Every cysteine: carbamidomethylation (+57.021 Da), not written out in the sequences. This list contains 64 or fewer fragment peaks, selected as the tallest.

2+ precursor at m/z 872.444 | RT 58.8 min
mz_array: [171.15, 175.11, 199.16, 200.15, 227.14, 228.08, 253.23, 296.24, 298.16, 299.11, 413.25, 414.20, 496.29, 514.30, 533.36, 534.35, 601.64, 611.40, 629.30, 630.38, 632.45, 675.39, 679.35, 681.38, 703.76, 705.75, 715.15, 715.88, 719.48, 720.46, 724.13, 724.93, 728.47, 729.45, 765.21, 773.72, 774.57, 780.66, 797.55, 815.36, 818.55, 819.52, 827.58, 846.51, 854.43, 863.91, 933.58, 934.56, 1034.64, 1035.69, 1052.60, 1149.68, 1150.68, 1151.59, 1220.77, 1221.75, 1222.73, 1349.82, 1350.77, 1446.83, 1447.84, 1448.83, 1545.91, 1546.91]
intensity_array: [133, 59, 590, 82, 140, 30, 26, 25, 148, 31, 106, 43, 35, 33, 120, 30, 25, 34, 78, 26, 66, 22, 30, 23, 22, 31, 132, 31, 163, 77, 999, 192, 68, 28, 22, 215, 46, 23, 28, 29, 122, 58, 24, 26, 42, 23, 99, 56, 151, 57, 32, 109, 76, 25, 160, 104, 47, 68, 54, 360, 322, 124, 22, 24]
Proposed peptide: VVVPEADTDVSVGSVDR
Estimated confidence: 0.99
Modifications: none | Formula: C73H122N20O29 | Bonds covered: 12 of 16 | Protein match: Transmembrane protein (TGME49_206340, A0A125YKD8)
Explained peaks: 171.15 is a2, 175.11 is y1, 199.16 is b2, 298.16 is b3, 533.36 is y5, 534.35 is y5 iso1, 632.45 is y6, 675.39 is y13^2, 715.15 is y14-18^2, 719.48 is y7, 720.46 is y7 iso1, 724.13 is y14^2, 773.72 is y15^2, 818.55 is y8, 819.52 is y8 iso1, 933.58 is y9, 934.56 is y9 iso1, 1034.64 is y10, 1035.69 is y10 iso1, 1149.68 is y11, 1150.68 is y11 iso1, 1220.77 is y12, 1221.75 is y12 iso1, 1349.82 is y13, 1350.77 is y13 iso1, 1446.83 is y14, 1447.84 is y14 iso1, 1545.91 is y15, 1546.91 is y15 iso1

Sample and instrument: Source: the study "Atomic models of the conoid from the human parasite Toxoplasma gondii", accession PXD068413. Biological source: Toxoplasma gondii. Protein cleavage by trypsin. MS used: Orbitrap Eclipse. Fragment masses are of low resolution, good to about 0.5 m/z.